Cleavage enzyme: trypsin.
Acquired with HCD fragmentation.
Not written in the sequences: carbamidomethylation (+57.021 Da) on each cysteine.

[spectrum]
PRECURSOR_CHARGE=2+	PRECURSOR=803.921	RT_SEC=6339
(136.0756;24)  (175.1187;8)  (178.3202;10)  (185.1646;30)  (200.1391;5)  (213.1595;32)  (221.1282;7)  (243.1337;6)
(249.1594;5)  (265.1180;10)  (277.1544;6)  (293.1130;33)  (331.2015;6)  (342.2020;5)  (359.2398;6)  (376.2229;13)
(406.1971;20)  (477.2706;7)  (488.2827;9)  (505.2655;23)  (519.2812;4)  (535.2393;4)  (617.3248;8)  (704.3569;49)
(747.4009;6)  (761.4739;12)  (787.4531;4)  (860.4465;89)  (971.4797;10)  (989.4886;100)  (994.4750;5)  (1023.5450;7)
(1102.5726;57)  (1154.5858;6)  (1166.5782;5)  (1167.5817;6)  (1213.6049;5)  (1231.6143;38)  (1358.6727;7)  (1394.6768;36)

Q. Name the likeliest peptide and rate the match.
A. VLYEIEGVSEELAR, near certain, 99%

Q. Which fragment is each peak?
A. 989.4886: y9, 860.4465: y8, 1102.5726: y10, 704.3569: y6, 1231.6143: y11, 1394.6768: y12, 293.1130: internal YE, 213.1595: b2, 185.1646: a2, 136.0756: imm(Y), 505.2655: b4, 406.1971: internal LYE, 376.2229: b3, 265.1180: internal YE-28, 971.4797: y9-18, 488.2827: y4, 175.1187: y1, 617.3248: y5, 477.2706: a4, 359.2398: y3, 243.1337: internal EI, 277.1544: internal LY, 1213.6049: y11-18, 249.1594: internal LY-28, 519.2812: internal LYEI, 535.2393: internal YEIE

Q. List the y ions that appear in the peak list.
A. y1, y3, y4, y5, y6, y8, y9, y10, y11 and y12.

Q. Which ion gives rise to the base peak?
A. The signal at m/z 989.4886 is annotated y9: the last 9 residues (EGVSEELAR), charge 1+.

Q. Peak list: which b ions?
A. b2, b3 and b4.